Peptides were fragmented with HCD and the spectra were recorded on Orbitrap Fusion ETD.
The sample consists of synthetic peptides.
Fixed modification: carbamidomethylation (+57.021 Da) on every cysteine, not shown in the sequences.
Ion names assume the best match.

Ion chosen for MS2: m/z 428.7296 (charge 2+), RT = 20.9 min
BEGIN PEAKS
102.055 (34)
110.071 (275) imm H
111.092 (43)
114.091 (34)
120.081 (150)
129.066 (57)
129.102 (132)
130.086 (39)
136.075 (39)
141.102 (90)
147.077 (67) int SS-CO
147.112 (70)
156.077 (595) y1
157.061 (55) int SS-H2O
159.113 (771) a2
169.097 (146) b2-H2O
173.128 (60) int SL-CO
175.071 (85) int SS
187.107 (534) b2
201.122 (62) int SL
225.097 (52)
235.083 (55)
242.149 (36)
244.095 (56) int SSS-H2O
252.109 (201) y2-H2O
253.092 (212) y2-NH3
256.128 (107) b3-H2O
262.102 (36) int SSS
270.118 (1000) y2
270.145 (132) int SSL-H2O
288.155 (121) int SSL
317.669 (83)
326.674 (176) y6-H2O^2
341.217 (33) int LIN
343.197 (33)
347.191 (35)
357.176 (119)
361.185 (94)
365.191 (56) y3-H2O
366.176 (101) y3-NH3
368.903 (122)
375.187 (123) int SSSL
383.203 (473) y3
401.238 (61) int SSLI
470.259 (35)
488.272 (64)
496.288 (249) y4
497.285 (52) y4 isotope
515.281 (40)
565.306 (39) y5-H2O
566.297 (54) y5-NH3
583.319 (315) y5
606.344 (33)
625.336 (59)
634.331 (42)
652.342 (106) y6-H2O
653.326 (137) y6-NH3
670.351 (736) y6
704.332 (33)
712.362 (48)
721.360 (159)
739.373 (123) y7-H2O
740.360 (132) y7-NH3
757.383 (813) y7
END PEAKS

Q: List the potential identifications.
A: VSSSLINH (0.99)

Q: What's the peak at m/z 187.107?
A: The annotation at m/z 187.107 is b2, which stands for the first 2 residues (VS), charge 1+.

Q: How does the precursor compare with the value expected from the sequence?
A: Compared with the calculated m/z (428.7298), the error amounts to -0.4 ppm.

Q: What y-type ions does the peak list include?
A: y1, y2, y3, y4, y5, y6 and y7.

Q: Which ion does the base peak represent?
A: The peak at m/z 270.118 belongs to y2, i.e. the last 2 residues (NH), charge 1+.